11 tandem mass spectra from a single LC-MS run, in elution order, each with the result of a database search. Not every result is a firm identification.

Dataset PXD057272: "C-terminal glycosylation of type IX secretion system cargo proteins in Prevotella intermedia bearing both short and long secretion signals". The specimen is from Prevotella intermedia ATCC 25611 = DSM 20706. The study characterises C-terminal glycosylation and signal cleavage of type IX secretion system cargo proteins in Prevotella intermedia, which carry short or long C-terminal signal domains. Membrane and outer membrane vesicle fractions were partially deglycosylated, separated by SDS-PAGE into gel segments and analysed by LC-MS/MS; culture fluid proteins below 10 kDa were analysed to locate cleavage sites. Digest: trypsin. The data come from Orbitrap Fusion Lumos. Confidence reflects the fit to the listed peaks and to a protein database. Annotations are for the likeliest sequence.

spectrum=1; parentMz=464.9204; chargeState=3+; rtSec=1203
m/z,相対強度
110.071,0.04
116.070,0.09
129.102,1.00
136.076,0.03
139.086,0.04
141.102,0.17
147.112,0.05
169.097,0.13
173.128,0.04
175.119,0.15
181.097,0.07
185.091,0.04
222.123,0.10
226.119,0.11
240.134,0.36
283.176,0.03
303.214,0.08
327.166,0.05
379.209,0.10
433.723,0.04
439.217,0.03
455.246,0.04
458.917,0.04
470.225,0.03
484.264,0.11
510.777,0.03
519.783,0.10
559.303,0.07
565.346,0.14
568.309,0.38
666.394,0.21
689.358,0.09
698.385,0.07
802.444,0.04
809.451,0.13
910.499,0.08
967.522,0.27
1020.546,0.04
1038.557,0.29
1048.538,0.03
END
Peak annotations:
568.309 → y10²⁺
240.134 → b2-H2O
1038.557 → y9
967.522 → y8
666.394 → y5
175.119 → y1
565.346 → y4
809.451 → y6
169.097 → b3-H2O²⁺
484.264 → y8²⁺
226.119 → int. PAG
379.209 → y10³⁺
519.783 → y9²⁺
303.214 → y2
910.499 → y7
559.303 → y10-H2O²⁺
327.166 → int. PAGT
458.917 → precursor-H2O³⁺
1020.546 → y9-H2O
510.777 → y9-H2O²⁺
136.076 → Y immonium
283.176 → y4²⁺
470.225 → int. PAGTE[Methyl]
Best match: EKPAGTE[Methyl]TVYKR (confidence 0.90)
Modifications: methylation on E7 | Error: -1.1 ppm | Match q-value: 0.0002

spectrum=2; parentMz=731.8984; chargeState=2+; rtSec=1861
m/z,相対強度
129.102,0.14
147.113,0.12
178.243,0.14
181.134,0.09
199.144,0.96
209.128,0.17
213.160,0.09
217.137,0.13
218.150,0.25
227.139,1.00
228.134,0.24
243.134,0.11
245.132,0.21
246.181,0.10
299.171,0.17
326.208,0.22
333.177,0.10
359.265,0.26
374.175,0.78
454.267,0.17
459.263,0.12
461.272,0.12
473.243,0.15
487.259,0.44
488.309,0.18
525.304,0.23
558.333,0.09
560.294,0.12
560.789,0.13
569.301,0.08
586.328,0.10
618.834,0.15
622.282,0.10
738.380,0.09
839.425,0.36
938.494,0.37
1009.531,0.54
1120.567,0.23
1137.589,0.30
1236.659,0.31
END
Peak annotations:
227.139 → b2
199.144 → a2
1009.531 → y9
938.494 → y8
839.425 → y7
1236.659 → y11
1137.589 → y10
218.150 → y2
228.134 → int. VQ
1120.567 → y10-NH3
525.304 → b5
326.208 → b3
454.267 → b4
299.171 → int. VQA
209.128 → b2-H2O
618.834 → y11²⁺
129.102 → y1-H2O
560.789 → y10-NH3²⁺
461.272 → y4
560.294 → y10-H2O²⁺
147.113 → y1
333.177 → y3
738.380 → y6
213.160 → int. IV
569.301 → y10²⁺
Best match: [Acetyl]-AIVQAVTNYKDAK (confidence 0.80)

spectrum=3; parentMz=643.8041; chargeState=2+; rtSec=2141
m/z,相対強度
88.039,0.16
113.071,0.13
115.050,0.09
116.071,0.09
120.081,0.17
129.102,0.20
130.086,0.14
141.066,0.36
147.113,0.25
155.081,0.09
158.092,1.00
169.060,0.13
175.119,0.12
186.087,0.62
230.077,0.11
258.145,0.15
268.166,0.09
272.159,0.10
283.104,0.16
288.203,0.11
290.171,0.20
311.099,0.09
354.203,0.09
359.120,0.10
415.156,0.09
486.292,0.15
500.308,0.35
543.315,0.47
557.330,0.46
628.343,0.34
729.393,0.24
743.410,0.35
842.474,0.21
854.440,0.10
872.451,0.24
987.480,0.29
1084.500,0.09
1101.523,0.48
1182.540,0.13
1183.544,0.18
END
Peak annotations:
158.092 → a2
186.087 → b2
1101.523 → y9
557.330 → y5
743.410 → y6
500.308 → y4
987.480 → y8
147.113 → y1
872.451 → y7
129.102 → y1-H2O
290.171 → y2
88.039 → D immonium
283.104 → b3-NH3
130.086 → y1-NH3
169.060 → b2-NH3
230.077 → int. ND
272.159 → y2-H2O
359.120 → int. NDE
854.440 → y7-H2O
354.203 → int. PLE[Methyl]
1084.500 → y9-NH3
155.081 → int. GP
268.166 → int. GPL
415.156 → b4
Best match: NANDEWGPLE[Methyl]K (confidence 0.85)
Modifications: methylation on E10 | Error: -0.2 ppm

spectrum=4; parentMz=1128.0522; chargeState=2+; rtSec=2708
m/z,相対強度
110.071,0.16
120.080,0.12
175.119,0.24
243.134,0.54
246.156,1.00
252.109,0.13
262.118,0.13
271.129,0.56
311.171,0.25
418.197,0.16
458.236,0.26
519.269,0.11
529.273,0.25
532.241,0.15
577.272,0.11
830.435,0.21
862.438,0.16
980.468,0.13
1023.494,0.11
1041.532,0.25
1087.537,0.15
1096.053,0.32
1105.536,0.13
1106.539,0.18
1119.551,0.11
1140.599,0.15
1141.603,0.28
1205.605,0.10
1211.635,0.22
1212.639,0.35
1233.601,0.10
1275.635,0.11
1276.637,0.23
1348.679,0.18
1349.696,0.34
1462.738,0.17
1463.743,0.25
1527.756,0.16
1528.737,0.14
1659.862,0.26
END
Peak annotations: -
Best match: no confident match

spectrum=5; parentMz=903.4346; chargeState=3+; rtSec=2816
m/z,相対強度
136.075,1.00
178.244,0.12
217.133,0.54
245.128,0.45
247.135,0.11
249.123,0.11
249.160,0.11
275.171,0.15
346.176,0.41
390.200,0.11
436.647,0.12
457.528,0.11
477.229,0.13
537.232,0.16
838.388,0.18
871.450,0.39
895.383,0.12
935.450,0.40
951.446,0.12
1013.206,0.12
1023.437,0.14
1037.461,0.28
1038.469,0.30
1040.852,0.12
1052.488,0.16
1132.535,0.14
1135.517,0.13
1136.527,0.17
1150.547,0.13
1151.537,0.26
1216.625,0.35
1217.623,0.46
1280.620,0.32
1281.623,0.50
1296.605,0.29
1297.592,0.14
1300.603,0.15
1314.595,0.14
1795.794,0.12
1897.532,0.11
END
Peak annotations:
136.075 → Y immonium
346.176 → int. PFT
1296.605 → y12
1151.537 → b21-NH3²⁺
838.388 → y8
1136.527 → b11
1052.488 → y10
537.232 → y5
275.171 → y3
1023.437 → b10
951.446 → y9
390.200 → y4
Best match: ASDGKTNYEGLYIPFTP[Oxidation]TSIM[Oxidation]DGAK (confidence 0.30)

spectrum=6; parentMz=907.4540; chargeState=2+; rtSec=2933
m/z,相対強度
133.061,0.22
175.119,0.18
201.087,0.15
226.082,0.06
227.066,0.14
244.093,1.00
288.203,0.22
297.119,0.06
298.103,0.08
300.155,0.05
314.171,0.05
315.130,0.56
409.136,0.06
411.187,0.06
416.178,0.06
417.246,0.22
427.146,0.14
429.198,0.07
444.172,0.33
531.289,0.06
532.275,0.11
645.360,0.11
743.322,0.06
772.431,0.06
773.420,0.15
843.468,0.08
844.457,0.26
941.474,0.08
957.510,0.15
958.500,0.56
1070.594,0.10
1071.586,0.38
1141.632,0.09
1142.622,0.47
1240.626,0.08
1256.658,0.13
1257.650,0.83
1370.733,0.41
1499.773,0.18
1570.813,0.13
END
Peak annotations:
244.093 → b2
1257.650 → y11
315.130 → b3
958.500 → y8
1142.622 → y10
1370.733 → y12
1071.586 → y9
444.172 → b4
844.457 → y7
288.203 → y2
417.246 → y3
1499.773 → y13
175.119 → y1
201.087 → int. AE
773.420 → y6
427.146 → b4-NH3
227.066 → b2-NH3
1570.813 → y14
645.360 → y5
532.275 → y4
298.103 → b3-NH3
941.474 → y8-NH3
1240.626 → y11-NH3
429.198 → int. AEID
226.082 → b2-H2O
743.322 → b7
297.119 → b3-H2O
416.178 → a4
314.171 → int. AEI
300.155 → int. IDA
Best match: DQAEIDALNAQIN[Deamidated]ELR (confidence 0.98)
Modifications: deamidation on N13 | Error: +4.4 ppm | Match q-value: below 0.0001

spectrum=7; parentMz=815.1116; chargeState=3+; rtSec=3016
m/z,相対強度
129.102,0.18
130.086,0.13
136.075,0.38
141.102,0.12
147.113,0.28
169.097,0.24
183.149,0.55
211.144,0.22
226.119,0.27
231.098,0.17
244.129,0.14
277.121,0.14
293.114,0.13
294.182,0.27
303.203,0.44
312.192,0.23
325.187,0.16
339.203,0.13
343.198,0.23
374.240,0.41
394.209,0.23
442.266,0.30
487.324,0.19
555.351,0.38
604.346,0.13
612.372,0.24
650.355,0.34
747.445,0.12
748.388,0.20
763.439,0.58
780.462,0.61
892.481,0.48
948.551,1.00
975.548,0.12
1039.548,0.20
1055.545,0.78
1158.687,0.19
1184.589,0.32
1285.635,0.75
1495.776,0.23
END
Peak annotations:
948.551 → b10
1055.545 → y9
1285.635 → y11
780.462 → b8
763.439 → y7
183.149 → int. PI-CO
892.481 → y8
303.203 → y3
374.240 → y4
555.351 → b5
136.075 → Y immonium
650.355 → y6
1184.589 → y10
442.266 → b4
147.113 → y1
226.119 → b2-H2O
294.182 → int. PIT-H2O
169.097 → int. PA
612.372 → b6
312.192 → int. PIT
343.198 → b3
1495.776 → y13
211.144 → int. PI
748.388 → y13²⁺
1158.687 → b12
487.324 → y5
129.102 → y1-H2O
231.098 → int. TE
325.187 → b3-H2O
244.129 → b2
277.121 → int. LM[Dioxidation]
130.086 → y1-NH3
293.114 → int. EY
339.203 → int. IGPA
141.102 → int. PA-CO
Best match: DKVVIGPAPAPITEYELM[Dioxidation]IAGVK (confidence 0.90)
Modifications: dioxidation on M18 | Error: +2.0 ppm | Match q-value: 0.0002

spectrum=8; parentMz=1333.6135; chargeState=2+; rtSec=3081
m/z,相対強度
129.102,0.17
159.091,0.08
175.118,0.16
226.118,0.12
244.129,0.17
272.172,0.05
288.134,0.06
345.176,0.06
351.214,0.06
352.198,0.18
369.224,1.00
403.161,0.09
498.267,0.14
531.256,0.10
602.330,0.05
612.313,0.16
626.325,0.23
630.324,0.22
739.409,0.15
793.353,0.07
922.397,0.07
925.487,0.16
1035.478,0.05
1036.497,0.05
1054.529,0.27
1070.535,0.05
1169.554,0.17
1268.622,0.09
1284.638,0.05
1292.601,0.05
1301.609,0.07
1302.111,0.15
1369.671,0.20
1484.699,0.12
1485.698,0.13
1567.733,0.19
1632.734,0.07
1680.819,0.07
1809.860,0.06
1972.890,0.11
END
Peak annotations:
369.224 → y3
1054.529 → y8
626.325 → y5
630.324 → b5
1369.671 → y11
1567.733 → y13-CH4SO
352.198 → y3-NH3
1169.554 → y9
244.129 → int. DK
925.487 → y7
612.313 → b5-H2O
175.118 → y1
739.409 → y6
1302.111 → precursor-CH4SO²⁺ M+1
498.267 → y4
1485.698 → y12 M+1
1484.699 → y12
1972.890 → y16-CH4SO
531.256 → b4
403.161 → b3
1268.622 → y10
159.091 → W immonium
1301.609 → precursor-CH4SO²⁺
1680.819 → y14-CH4SO
922.397 → b7
793.353 → b6
345.176 → int. TDK
288.134 → b2
1809.860 → y15-CH4SO
351.214 → y3-H2O
602.330 → a5
272.172 → y2
1035.478 → b8
Best match: WTDKVM[Dioxidation]ELM[Oxidation]DTVDEWIQEPPR (confidence 0.90)
Modifications: dioxidation on M6 and oxidation on M9 | Error: +3.2 ppm | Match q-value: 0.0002

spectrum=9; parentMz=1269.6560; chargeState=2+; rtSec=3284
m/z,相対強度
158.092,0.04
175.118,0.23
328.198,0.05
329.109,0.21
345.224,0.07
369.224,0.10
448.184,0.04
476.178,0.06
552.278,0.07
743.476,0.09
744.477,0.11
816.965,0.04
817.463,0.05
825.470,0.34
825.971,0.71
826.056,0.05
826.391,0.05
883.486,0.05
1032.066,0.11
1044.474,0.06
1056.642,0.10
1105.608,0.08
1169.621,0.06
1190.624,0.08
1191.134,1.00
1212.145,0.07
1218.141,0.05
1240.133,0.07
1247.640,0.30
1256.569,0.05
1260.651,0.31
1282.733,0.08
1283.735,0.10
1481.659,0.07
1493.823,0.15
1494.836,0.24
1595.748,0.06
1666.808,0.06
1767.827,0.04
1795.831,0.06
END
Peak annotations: -
Best match: not identified

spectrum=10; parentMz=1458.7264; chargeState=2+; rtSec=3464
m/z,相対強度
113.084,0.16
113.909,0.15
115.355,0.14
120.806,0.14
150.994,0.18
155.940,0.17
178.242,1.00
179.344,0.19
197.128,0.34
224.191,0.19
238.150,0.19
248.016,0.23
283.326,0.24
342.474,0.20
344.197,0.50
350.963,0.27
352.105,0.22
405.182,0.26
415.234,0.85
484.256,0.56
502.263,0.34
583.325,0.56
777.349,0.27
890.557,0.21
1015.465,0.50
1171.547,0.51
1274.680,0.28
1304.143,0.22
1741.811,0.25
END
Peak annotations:
415.234 → b4
484.256 → b5-H2O
583.325 → b6-H2O
1171.547 → y11
344.197 → b3
1015.465 → y9
502.263 → b5
197.128 → b2
777.349 → y7
405.182 → int. ASVM[Oxidation]
Best match: [Delta:H(2)C(2)]-VAFASVM[Oxidation]LPFALNVQDGVHTNADGLC[Carbamidomethyl]K (confidence 0.35)

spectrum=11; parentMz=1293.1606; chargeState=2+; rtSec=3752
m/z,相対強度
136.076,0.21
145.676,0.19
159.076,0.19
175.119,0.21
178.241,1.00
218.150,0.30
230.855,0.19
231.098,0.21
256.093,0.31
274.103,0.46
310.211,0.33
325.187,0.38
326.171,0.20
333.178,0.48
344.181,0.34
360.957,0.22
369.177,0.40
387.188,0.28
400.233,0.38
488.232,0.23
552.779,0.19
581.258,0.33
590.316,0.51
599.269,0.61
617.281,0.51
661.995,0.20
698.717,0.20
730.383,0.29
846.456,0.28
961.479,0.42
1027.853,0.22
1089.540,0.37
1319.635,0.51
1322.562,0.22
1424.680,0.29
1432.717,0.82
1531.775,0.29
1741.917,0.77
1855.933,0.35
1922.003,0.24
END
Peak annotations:
1432.717 → y13
1741.917 → y16
599.269 → b6-H2O
617.281 → b6
590.316 → y6
1319.635 → y12
333.178 → y3
274.103 → b3
961.479 → y9
369.177 → b4-H2O
325.187 → int. INP
1089.540 → y10
344.181 → int. LTE
310.211 → int. PLV
256.093 → b3-H2O
218.150 → y2
1531.775 → y14
846.456 → y8
387.188 → b4
488.232 → b5
231.098 → int. TE
326.171 → int. LTE-H2O
159.076 → a2
Best match: DASLTEINPLVITEQDE[Methyl]LSAVDAK (confidence 0.85)
Modifications: methylation on E17 | Error: -2.1 ppm | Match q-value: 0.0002